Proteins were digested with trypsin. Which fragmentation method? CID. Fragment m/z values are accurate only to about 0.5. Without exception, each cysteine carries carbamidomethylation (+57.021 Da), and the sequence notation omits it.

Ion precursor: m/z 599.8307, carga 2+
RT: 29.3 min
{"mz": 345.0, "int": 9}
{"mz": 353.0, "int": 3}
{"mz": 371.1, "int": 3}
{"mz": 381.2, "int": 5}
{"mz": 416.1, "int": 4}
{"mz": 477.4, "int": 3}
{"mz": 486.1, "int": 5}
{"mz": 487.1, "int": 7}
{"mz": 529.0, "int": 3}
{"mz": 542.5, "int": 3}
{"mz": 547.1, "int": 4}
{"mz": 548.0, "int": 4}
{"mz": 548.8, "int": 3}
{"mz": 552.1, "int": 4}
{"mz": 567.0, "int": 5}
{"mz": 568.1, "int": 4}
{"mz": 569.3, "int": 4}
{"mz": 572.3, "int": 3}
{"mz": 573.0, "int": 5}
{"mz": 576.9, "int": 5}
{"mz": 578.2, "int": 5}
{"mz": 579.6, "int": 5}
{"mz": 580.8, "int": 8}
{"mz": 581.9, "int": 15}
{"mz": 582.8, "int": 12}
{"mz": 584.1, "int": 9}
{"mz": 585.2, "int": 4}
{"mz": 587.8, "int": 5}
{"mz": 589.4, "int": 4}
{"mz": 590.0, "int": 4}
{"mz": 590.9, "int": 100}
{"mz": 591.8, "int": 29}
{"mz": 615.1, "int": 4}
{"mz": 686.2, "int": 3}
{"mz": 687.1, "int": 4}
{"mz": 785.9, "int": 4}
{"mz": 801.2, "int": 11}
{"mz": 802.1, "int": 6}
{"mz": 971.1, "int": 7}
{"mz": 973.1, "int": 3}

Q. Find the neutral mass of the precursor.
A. 1197.647 Da [(m/z − 1.00728) × 2].

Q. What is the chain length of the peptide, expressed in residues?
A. 12 residues.

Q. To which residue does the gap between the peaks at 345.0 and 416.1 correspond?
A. The residue matching the gap of 71.1 is alanine (A), residue mass 71.0.

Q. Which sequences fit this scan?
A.
  QVAVDAQAAAVR (near certain)

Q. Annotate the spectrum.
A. 345.0 y(3), 381.2 b(4)-NH3, 416.1 y(4), 486.1 y(10)(2+), 487.1 y(5), 567.0 b(6)-NH3, 590.9 prec-H2O(2+), 615.1 y(6), 686.2 y(7), 801.2 y(8), 802.1 y(8) 13C